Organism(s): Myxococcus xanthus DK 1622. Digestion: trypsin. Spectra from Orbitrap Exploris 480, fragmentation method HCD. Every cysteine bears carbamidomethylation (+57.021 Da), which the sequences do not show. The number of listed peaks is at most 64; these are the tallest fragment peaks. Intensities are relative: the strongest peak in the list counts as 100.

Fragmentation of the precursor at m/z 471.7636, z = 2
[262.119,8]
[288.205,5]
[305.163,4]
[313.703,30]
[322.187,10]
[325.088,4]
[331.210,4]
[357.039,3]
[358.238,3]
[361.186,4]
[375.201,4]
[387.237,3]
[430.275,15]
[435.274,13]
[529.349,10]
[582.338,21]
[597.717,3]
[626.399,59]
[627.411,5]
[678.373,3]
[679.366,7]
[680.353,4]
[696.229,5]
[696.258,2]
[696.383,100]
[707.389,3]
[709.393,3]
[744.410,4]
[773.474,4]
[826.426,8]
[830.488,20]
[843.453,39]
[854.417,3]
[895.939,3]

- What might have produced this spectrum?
  VFNFIFR [99%]

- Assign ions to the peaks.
  262.119 int(FN), 305.163 y2-NH3, 322.187 y2, 361.186 b3, 375.201 int(NFI), 435.274 y3, 582.338 y4, 696.383 y5, 826.426 y6-NH3, 843.453 y6

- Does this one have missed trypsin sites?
  No missed sites.

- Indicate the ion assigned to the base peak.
  Peak at m/z 696.383, assigned y5: the last 5 residues (NFIFR), charge 1+.

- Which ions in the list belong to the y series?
  y2, y3, y4, y5 and y6.

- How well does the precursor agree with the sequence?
  Error +0.3 ppm vs. calculated m/z 471.7634.